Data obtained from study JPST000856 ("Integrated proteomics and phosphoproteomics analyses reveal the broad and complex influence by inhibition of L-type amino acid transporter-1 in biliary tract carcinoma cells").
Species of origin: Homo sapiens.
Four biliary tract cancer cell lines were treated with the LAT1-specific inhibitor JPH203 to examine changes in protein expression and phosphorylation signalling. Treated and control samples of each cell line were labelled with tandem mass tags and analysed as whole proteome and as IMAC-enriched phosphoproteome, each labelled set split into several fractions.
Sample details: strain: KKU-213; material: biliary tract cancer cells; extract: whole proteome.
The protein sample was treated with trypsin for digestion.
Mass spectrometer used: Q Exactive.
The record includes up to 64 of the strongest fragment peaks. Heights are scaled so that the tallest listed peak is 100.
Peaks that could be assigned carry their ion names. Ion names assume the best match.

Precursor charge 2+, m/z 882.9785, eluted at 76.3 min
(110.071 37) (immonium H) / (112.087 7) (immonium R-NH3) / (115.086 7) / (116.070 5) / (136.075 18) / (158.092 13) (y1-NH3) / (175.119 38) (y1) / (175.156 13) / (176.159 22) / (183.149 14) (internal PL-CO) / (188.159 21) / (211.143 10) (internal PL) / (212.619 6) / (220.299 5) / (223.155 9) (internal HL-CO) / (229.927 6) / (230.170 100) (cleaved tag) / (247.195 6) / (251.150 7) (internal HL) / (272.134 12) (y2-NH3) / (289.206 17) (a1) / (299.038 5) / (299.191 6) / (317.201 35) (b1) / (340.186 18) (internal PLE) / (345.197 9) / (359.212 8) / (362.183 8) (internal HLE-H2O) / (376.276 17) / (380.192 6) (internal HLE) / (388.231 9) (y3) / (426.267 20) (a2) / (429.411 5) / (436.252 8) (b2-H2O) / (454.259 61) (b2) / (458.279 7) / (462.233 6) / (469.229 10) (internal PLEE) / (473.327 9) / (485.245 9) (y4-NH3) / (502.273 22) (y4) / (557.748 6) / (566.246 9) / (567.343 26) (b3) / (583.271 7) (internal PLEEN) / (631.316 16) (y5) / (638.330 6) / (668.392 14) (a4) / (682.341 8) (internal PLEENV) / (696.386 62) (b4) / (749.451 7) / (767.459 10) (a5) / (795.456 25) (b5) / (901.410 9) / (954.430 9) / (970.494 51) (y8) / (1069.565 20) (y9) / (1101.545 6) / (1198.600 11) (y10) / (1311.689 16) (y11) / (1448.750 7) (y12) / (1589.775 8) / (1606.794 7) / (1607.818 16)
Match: [TMT6plex]-SHLEVPLEENVNR 99%
Mods: a TMT 6/10/11-plex tag on the N-terminus; Chemical formula: C73[13C]4H126N21[15N]O25; Theoretical neutral mass: 1763.9369 Da; Precursor error: +3.1 ppm; Explained intensity: 74%; Cleavages seen: 9 of 12; Protein match: Coiled-coil domain-containing protein 124 (CCDC124, Q96CT7); Organism: Homo sapiens